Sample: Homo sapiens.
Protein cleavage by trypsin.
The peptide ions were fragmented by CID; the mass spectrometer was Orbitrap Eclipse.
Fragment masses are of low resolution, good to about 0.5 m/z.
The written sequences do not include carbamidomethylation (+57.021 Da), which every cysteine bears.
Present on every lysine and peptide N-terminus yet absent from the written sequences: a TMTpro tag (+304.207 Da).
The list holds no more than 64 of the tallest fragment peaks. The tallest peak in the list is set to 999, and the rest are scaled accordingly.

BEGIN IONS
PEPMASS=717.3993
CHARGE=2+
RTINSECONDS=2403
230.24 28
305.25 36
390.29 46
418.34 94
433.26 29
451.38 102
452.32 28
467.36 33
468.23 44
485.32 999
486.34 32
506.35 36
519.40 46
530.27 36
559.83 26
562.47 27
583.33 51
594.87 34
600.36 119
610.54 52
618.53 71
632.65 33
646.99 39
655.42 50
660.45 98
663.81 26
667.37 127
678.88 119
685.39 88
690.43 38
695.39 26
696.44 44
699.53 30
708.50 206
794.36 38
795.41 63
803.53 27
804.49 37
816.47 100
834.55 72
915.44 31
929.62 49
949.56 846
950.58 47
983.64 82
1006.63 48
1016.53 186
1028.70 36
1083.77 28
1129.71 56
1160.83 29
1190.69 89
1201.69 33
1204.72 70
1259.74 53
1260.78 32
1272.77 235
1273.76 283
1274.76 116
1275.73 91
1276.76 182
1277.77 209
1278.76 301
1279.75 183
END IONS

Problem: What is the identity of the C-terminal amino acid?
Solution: Arginine [R].

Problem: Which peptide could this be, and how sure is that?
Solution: LTVSEDGPGVR
P(correct): 0.99

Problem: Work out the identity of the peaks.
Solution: y5 485.32; y6 600.36; y8 816.47; y9 915.44; y10 1016.53; b1 418.34; b2 519.40; b3 618.53; b5 834.55; b6 949.56; b7 1006.63; b10 1259.74; y5-H2O 467.36; y5-NH3 468.23; y6-NH3 583.33; a1 390.29; prec-H2O²⁺ 708.50; y5 isotope 486.34; b6 isotope 950.58; b10 isotope 1260.78

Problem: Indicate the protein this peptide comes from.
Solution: Probable RNA polymerase II nuclear localization protein SLC7A6OS (SLC7A6OS, Q96CW6), residues 176 to 186.

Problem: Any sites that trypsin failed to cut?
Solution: No.

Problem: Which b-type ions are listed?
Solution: b1, b2, b3, b5, b6, b7 and b10.

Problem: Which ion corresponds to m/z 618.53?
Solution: The peak at m/z 618.53 comes from b3, that is, the first 3 residues (LTV), charge 1+.